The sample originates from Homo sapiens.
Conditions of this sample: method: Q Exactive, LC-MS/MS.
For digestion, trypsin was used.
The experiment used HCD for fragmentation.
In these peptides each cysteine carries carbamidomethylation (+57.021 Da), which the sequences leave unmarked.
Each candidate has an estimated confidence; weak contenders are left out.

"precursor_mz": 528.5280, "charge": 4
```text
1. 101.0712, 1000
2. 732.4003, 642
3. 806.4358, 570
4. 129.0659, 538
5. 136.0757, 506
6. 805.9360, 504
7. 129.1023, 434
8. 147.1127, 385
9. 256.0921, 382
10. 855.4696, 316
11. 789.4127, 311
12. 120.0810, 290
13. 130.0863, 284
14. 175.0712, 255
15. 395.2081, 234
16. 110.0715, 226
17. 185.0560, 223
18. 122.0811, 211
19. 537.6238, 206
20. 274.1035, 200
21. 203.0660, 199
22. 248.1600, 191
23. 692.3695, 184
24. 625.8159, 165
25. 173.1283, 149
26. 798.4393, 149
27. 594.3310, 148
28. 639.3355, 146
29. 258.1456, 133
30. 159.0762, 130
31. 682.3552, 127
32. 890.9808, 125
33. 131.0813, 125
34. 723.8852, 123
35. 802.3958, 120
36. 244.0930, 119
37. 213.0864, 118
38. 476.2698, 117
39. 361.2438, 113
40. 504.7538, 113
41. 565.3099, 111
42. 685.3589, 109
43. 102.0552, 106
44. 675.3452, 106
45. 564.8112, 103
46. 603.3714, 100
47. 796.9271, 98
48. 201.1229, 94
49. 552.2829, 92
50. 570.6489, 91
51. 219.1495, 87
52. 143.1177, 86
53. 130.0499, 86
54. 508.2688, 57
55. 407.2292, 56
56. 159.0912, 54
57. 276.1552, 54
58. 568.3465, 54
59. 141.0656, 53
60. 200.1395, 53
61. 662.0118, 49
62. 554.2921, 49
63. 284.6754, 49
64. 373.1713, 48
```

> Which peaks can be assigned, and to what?
147.1127 is y1 +K, 248.1600 is y2 +T, 361.2438 is y3 +L, 603.3714 is y5 +IE, 805.9360 is y13 2+, 537.6238 is y13 3+, 855.4696 is y14 2+ +V, 570.6489 is y14 3+, 890.9808 is y15 2+ +A, 594.3310 is y15 3+, 685.3589 is y18 3+ +ADS, 129.0659 is b2 +GA, 244.0930 is b3 +D, 129.1023 is y1-H2O, 130.0863 is y1-NH3, 723.8852 is y12-NH3 2+, 796.9271 is y13-H2O 2+, 802.3958 is b15-H2O 2+, 101.0712 is a2, 131.0813 is int SA-CO, 141.0656 is int SA-H2O, 159.0762 is int SA, 175.0712 is int DS-CO, 185.0560 is int DS-H2O, 203.0660 is int DS, 256.0921 is int ADS-H2O, 258.1456 is int SAV, 274.1035 is int ADS, 373.1713 is int DSAV, 102.0552 is E immonium, 110.0715 is H immonium, 120.0810 is F immonium, 806.4358 is y13 2+ isotope

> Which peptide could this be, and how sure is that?
GADSAVFPRVQNHEIELTK
Confidence: 0.99

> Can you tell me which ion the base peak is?
Ion: a2. m/z: 101.0712. Corresponds to the first 2 residues (GA), charge 1+, minus CO.

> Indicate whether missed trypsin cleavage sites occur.
Yes: after R9 (1 in all).